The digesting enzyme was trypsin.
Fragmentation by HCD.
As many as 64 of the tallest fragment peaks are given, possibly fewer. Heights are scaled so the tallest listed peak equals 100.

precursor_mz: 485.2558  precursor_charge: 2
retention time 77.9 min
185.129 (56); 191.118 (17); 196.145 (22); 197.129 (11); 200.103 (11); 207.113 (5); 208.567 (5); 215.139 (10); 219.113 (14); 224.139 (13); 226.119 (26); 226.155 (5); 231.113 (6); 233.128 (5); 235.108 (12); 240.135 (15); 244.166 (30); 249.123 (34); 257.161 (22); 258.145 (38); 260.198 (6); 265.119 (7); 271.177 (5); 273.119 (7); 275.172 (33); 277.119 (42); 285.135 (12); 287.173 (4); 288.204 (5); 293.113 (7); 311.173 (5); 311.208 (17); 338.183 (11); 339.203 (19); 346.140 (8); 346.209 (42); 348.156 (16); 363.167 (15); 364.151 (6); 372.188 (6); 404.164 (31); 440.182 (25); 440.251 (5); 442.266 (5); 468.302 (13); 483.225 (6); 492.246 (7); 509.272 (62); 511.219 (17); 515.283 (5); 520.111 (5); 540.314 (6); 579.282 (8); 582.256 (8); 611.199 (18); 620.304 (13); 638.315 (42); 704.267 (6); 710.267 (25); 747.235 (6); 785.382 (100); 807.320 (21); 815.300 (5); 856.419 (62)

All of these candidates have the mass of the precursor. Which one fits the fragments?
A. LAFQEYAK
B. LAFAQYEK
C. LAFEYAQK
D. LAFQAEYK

The answer is C. Matched b and y ions: 4 for A, 4 for B, 7 for C and 4 for D.

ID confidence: 99%
Ion assignments: [(785.382, "y6+"), (509.272, "y4+"), (856.419, "y7+"), (185.129, "b2+"), (638.315, "y5+"), (346.209, "y3+"), (277.119, "int. FE"), (258.145, "y2-NH3+"), (249.123, "int. FE-CO"), (275.172, "y2+"), (440.182, "int. FEY"), (257.161, "y2-H2O+"), (511.219, "int. AFEY"), (191.118, "int. AF-CO"), (348.156, "int. AFE"), (363.167, "int. YAQ"), (219.113, "int. AF"), (620.304, "y5-H2O+"), (235.108, "int. YA"), (200.103, "int. AQ"), (346.140, "int. EYA-H2O"), (492.246, "y4-NH3+"), (293.113, "int. EY"), (265.119, "int. EY-CO"), (364.151, "int. EYA"), (207.113, "int. YA-CO")]